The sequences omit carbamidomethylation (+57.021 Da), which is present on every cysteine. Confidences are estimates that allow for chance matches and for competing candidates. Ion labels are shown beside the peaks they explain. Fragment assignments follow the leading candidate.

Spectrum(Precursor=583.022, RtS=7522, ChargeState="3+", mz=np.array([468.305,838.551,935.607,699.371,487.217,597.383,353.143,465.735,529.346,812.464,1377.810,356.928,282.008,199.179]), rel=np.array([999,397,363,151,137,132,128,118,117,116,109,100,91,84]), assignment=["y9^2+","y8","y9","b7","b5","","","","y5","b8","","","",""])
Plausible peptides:
1. SAQEAIVLPPLVALAVR (90%)
Mods: none; Elemental formula: C80H139N21O22; Matched intensity: 75%; Cleavages seen: 5 of 16; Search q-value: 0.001; Protein match: Sucrose synthase (C24_LOCUS14519, A0A5S9XHE2); Position in protein: 75-91; Precursor neutral mass: 1746.044 Da

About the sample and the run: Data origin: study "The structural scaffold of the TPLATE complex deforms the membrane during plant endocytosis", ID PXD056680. The origin of the sample is Arabidopsis thaliana. Peptides were produced with trypsin as the protease.